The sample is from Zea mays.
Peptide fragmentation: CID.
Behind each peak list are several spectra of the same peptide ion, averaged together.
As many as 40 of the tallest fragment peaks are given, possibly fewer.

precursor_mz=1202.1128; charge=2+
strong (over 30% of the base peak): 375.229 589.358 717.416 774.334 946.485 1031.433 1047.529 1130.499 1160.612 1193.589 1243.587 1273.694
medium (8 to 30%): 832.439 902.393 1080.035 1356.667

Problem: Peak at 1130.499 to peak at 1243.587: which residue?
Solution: Measured gap 113.088 versus residue mass 113.084: a match to leucine or isoleucine (L/I).

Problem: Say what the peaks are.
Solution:
y3 +LSR 375.229
y5 +TI 589.358
y7 +GA 717.416
y8 +D 832.439
y9 +N 946.485
y10 +T 1047.529
y11 +I 1160.612
y12 +I 1273.694
y21++ 1080.035
b8 774.334
b9 +Q 902.393
b10 +E 1031.433
b11 +V 1130.499
b12 +I 1243.587
b13 +I 1356.667
p-NH3++ 1193.589

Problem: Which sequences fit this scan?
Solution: MIASGDQAQEVIITNDGATILSR (prob. 99%)

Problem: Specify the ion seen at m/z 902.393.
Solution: The peak at m/z 902.393 is b9: the first 9 residues (MIASGDQAQ), charge 1+.